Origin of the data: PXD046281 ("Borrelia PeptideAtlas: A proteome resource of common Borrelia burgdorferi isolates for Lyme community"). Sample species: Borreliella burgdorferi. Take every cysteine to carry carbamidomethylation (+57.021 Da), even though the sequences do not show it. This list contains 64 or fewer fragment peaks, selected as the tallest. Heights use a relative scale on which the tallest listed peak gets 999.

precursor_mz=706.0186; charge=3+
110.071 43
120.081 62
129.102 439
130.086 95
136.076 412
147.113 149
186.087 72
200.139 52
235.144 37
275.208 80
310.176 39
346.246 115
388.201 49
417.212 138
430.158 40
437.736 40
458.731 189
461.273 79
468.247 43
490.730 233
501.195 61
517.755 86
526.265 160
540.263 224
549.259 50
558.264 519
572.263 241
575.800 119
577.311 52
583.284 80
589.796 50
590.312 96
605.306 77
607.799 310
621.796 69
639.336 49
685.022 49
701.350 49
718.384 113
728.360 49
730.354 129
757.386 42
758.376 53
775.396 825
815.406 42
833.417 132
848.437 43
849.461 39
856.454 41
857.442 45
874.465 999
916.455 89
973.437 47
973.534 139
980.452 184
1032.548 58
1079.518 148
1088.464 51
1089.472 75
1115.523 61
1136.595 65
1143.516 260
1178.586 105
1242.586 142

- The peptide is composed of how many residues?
  18 residues.

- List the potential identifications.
  (pyro)-QLKDHLDM(ox)YVVGQEDAKK (very strong, 99%)

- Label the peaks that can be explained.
  y8 = 874.465 | y7 = 775.396 | y1-H2O = 129.102 | imm(Y) = 136.076 | b9 = 1143.516 | b9++ = 572.263 | b8++ = 490.730 | b8 = 980.452 | y1 = 147.113 | b9-CH4SO = 1079.518 | b10 = 1242.586 | y9 = 973.534 | b7++ = 417.212 | b7 = 833.417 | y3 = 346.246 | b6 = 718.384 | b10-CH4SO = 1178.586 | y5 = 590.312 | y1-NH3 = 130.086 | b8-CH4SO = 916.455 | y2 = 275.208 | y4 = 461.273 | b5 = 605.306 | int(GQ) = 186.087 | b10++ = 621.796 | y10 = 1136.595 | a9 = 1115.523 | y7-NH3 = 758.376 | a5 = 577.311 | int(AK) = 200.139 | y7++ = 388.201 | y8-NH3 = 857.442 | imm(H) = 110.071 | b4 = 468.247 | b7-H2O = 815.406 | y7-H2O = 757.386 | y8-H2O = 856.454 | int(GQED) = 430.158 | y8++ = 437.736

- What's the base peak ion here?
  The ion observed at m/z 874.465 is y8. It represents the last 8 residues (VGQEDAKK), charge 1+.

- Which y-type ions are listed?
  y1, y2, y3, y4, y5, y7, y8, y9 and y10.